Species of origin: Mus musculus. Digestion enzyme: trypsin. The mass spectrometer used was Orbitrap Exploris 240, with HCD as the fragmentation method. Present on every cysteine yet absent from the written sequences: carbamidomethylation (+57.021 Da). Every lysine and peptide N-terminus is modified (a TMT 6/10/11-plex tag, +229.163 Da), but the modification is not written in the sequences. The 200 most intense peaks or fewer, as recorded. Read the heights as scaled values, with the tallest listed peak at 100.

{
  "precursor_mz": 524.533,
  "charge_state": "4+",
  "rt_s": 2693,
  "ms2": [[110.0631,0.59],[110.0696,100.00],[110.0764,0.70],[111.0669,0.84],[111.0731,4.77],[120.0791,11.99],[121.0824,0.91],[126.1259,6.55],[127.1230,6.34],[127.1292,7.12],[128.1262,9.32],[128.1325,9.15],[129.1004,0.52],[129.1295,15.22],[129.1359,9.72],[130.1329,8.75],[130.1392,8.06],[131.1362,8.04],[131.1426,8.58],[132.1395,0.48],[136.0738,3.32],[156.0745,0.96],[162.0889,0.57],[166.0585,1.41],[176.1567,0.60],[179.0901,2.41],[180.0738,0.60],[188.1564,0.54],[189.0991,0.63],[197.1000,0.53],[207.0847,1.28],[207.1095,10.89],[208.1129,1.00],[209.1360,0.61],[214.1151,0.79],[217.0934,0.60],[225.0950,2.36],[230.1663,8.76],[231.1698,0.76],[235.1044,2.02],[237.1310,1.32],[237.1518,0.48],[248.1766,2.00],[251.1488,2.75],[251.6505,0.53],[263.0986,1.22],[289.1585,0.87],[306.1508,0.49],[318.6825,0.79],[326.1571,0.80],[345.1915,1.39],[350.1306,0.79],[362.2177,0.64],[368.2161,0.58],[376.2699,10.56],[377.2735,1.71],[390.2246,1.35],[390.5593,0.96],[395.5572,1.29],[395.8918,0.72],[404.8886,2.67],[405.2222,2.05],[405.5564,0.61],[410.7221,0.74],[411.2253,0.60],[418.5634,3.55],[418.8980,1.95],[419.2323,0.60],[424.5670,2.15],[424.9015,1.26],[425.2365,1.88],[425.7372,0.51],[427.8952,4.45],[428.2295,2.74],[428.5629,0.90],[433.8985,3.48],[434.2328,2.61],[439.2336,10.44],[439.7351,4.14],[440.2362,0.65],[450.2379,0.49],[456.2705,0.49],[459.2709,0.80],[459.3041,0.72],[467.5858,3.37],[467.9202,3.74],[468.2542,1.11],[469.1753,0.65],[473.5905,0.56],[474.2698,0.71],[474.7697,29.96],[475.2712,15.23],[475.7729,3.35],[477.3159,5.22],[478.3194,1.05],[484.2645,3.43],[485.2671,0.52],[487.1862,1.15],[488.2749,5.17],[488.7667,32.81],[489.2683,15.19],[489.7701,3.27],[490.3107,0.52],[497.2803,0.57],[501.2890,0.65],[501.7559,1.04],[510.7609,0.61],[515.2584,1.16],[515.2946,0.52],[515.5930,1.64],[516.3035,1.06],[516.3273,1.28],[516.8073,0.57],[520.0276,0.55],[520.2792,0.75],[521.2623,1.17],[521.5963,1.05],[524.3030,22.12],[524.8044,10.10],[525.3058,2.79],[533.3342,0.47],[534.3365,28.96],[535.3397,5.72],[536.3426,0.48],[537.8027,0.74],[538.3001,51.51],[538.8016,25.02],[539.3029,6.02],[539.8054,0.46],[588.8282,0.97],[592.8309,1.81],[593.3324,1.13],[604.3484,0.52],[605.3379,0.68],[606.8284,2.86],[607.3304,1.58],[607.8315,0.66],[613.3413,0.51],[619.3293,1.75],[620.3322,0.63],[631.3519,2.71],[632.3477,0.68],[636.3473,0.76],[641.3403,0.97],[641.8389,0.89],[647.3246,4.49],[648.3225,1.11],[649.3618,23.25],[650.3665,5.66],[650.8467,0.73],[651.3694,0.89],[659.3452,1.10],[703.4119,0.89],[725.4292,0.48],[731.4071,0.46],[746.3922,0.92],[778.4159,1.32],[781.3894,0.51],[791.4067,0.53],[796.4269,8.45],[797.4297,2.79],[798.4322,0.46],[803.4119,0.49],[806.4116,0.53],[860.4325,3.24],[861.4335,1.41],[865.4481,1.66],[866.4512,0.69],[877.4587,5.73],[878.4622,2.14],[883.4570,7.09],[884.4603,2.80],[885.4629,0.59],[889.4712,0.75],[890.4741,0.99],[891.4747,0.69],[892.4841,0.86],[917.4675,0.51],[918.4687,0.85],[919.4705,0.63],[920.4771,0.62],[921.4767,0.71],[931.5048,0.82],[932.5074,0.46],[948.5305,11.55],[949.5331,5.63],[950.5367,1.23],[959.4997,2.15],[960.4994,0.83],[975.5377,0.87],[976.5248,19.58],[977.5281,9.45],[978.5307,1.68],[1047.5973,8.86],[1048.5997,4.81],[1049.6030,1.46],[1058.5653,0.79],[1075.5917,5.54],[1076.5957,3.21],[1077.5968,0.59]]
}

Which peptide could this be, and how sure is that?
DRYVGGVVHSFDGTK
Match confidence: very high, 99%

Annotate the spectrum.
110.0696 immonium H | 111.0731 immonium H isotope | 120.0791 immonium F | 121.0824 immonium F isotope | 126.1259 reporter ion | 127.1230 reporter ion | 127.1292 reporter ion | 128.1262 reporter ion | 128.1325 reporter ion | 129.1295 reporter ion | 129.1359 reporter ion | 130.1329 reporter ion | 130.1392 reporter ion | 131.1362 reporter ion | 131.1426 reporter ion | 132.1395 reporter ion isotope | 136.0738 immonium Y | 197.1000 int HS-CO | 207.0847 int HS-H2O | 207.1095 int SF-CO | 208.1129 int SF-CO isotope | 209.1360 int VH-CO | 214.1151 int VGG | 217.0934 int SF-H2O | 225.0950 int HS | 230.1663 tag ion | 231.1698 tag ion isotope | 235.1044 int SF | 237.1310 int VH | 251.1488 b2^2 | 251.6505 b2^2 isotope | 263.0986 int FD | 345.1915 b1 | 350.1306 int SFD | 376.2699 y1 | 377.2735 y1 isotope | 404.8886 b9^3 | 405.2222 b9^3 isotope | 405.5564 b9^3 2nd isotope | 410.7221 b5^2 | 411.2253 b5^2 isotope | 419.2323 int RYV | 433.8985 b10^3 | 434.2328 b10^3 isotope | 439.2336 b6^2 | 439.7351 b6^2 isotope | 440.2362 b6^2 2nd isotope | 459.3041 y2-H2O | 477.3159 y2 | 478.3194 y2 isotope | 484.2645 b2-NH3 | 485.2671 b2-NH3 isotope | 487.1862 int HSFD | 488.7667 b7^2 | 489.2683 b7^2 isotope | 489.7701 b7^2 2nd isotope | 501.2890 b2 | 501.7559 y7-H2O^2 | 510.7609 y7^2 | 516.3273 y3-H2O | 520.0276 p-H2O^4 | 520.2792 p-NH3^4 | 521.2623 b12^3 | 521.5963 b12^3 isotope | 534.3365 y3 | 535.3397 y3 isotope | 536.3426 y3 2nd isotope | 538.3001 b8^2 | 538.8016 b8^2 isotope | 539.3029 b8^2 2nd isotope | 539.8054 b8^2 3rd isotope | 606.8284 b9^2 | 607.3304 b9^2 isotope | 607.8315 b9^2 2nd isotope | 631.3519 y4-H2O | 641.3403 b10-H2O^2 | 641.8389 b10-H2O^2 isotope | 647.3246 b3-NH3 | 648.3225 b3-NH3 isotope | 649.3618 y4 | 650.3665 y4 isotope | 651.3694 y4 2nd isotope | 746.3922 b4-NH3 | 778.4159 y5-H2O | 781.3894 b12^2 | 796.4269 y5 | 797.4297 y5 isotope | 798.4322 y5 2nd isotope | 803.4119 b5-NH3 | 865.4481 y6-H2O | 866.4512 y6-H2O isotope | 877.4587 b6 | 878.4622 b6 isotope | 883.4570 y6 | 884.4603 y6 isotope | 885.4629 y6 2nd isotope | 948.5305 a7 | 949.5331 a7 isotope | 950.5367 a7 2nd isotope | 959.4997 b7-NH3 | 960.4994 b7-NH3 isotope | 976.5248 b7 | 977.5281 b7 isotope | 978.5307 b7 2nd isotope | 1047.5973 a8 | 1048.5997 a8 isotope | 1049.6030 a8 2nd isotope | 1058.5653 b8-NH3 | 1075.5917 b8 | 1076.5957 b8 isotope | 1077.5968 b8 2nd isotope

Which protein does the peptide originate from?
Deoxyribonuclease TATDN1 (Tatdn1, Q6P8M1), residues 166 to 180.

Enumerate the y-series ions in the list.
y1, y2, y3, y4, y5, y6 and y7.

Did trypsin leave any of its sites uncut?
n = 1; after R2.